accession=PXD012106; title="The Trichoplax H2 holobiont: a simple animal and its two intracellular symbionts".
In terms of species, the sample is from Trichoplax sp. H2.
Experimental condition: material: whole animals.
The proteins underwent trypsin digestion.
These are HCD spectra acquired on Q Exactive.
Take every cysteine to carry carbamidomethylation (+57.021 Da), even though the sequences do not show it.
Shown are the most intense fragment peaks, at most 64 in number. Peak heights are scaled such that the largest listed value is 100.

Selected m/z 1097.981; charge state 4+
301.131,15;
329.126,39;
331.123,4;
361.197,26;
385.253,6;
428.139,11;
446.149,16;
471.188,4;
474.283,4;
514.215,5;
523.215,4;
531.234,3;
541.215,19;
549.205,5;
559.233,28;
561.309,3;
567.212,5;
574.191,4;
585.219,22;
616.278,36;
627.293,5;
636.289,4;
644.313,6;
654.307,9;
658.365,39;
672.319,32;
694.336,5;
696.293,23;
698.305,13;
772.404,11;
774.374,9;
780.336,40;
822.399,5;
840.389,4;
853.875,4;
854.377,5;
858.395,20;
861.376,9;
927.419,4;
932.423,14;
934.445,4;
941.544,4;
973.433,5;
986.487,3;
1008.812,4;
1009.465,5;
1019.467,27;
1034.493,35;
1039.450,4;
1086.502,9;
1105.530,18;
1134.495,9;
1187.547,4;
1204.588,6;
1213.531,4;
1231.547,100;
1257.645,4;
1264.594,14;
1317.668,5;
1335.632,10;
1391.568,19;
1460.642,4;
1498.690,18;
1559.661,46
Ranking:
#1 DGTGELVWDLTQYDFQQQLDDNTFPACPDSCNPSLWR	90%
#2 DGTGEVLWDLTQYDFQQQLDDNTFPACPDSCNPSLWR	10%
Molecular formula: C191H274N50O66S2; Theoretical neutral mass: 4387.9063 Da; Explained intensity: 67%; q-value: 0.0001; Measured neutral mass: 4387.895 Da; Stretches of unproven order: D1-G4, E5-V7, Q12-T23, P25-A26, W36-R37
Peak assignments, assuming the first:
y2: 361.20
y3: 474.28
y4: 561.31
y5: 658.37
y6: 772.40
y7: 932.42
y8: 1019.47
y9: 1134.50
y10: 1231.55
y10++: 616.28
y11: 1391.57
y11++: 696.29
y13: 1559.66
y13++: 780.34
y14++: 853.88
b4: 331.12
b7: 672.32
b8: 858.40
b9: 973.43
b10: 1086.50
b11: 1187.55
y9-NH3++: 559.23
y10-H2O: 1213.53
b7-H2O: 654.31
b8-H2O: 840.39
b13-H2O: 1460.64
internal-PAC: 329.13
internal-DDNT: 446.15
internal-PDSCN: 574.19
y14++ isotope: 854.38